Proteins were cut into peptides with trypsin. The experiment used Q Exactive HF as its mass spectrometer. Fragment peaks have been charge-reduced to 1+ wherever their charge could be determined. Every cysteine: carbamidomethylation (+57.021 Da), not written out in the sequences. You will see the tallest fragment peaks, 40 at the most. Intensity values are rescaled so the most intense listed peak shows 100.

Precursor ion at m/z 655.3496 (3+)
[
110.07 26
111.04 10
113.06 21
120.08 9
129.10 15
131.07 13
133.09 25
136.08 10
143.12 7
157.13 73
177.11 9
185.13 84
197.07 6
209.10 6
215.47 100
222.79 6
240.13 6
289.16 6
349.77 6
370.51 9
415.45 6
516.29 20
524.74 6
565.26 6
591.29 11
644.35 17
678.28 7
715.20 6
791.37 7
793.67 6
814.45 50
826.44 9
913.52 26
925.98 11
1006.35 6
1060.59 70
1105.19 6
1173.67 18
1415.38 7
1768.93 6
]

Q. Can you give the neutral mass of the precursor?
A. In daltons, 1963.027, from (m/z − 1.00728) × 3.

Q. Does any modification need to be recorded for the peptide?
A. No.

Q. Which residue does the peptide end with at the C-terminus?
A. Arginine, written R.

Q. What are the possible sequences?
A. IAEGPDAHIFVGIQVQNR
Conf.: 0.99
Close rivals: none found

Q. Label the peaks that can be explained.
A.
imm H: 110.07
imm F: 120.08
a2: 157.13
b2: 185.13
int. AH: 209.10
y2: 289.16
y4: 516.29
b6-H2O: 565.26
y5: 644.35
b8: 791.37
y7: 814.45
y8: 913.52
y17^2: 925.98
y9: 1060.59
y10: 1173.67